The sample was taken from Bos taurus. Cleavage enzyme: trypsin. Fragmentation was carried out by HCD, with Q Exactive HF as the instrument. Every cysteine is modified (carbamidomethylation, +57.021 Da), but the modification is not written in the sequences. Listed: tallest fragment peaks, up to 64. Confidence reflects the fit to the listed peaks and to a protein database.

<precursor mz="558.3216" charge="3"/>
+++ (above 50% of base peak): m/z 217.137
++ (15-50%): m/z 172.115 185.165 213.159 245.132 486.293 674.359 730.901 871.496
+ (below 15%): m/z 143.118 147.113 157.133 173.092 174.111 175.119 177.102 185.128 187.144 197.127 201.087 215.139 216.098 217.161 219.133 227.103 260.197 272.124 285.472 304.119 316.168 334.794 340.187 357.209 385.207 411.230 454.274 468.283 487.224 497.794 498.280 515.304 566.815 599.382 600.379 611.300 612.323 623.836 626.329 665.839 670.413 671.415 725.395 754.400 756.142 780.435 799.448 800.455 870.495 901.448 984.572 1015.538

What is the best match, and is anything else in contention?
* LVITNTLFQQPSRR (confidence 99%)

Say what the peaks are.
[(175.119, "y1"), (515.304, "y4"), (566.815, "y9++"), (623.836, "y10++"), (674.359, "y11++"), (730.901, "y12++"), (780.435, "y13++"), (213.159, "b2"), (498.280, "y4-NH3"), (754.400, "y6-NH3"), (185.165, "a2")]

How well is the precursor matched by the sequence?
The m/z calculates to 558.3213, so the error is +0.6 ppm.